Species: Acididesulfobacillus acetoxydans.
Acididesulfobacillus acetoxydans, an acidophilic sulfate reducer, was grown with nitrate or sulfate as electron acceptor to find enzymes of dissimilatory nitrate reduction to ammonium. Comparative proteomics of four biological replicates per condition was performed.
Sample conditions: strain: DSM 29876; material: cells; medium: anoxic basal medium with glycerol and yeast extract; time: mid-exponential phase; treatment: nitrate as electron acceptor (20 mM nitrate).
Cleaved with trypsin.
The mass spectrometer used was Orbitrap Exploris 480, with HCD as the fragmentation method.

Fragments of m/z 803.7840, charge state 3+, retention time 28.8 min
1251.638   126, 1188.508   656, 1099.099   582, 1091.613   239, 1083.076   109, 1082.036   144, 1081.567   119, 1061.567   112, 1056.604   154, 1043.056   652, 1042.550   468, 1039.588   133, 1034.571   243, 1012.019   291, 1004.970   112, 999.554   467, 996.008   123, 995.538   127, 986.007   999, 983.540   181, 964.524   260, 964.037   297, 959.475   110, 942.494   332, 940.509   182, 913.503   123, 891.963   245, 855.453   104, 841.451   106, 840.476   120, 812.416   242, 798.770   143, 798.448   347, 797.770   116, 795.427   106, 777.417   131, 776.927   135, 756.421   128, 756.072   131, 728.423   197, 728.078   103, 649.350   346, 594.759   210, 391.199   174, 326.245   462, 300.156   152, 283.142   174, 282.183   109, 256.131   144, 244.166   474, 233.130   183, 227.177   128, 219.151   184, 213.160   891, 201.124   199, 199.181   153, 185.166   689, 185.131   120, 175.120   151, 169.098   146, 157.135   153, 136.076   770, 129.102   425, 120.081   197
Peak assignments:
175.120 → y1 +R
649.350 → y5
812.416 → y6 +Y
940.509 → y7 +K
1039.588 → y8 +V
776.927 → y13²⁺
841.451 → y14²⁺ +E
891.963 → y15²⁺ +T
942.494 → y16²⁺ +T
986.007 → y17²⁺ +S
1042.550 → y18²⁺ +L
1099.099 → y19²⁺ +L
213.160 → b2 +LV
326.245 → b3 +L
185.166 → a2
797.770 → prec-H2O³⁺
199.181 → LL-CO internal
201.124 → LS internal
227.177 → LL internal
120.081 → imm F
136.076 → imm Y
1043.056 → y18²⁺ 13C
Peptide call: LVLLSTTEGNDKVVKYPVMFR (confidence 0.99)
Modified residues: none; Molecular formula: C110H181N27O31S; Explained intensity: 50%; Cleavages seen: 12 of 20; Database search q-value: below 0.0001; Organism: Acididesulfobacillus acetoxydans; Measured neutral mass: 2408.330 Da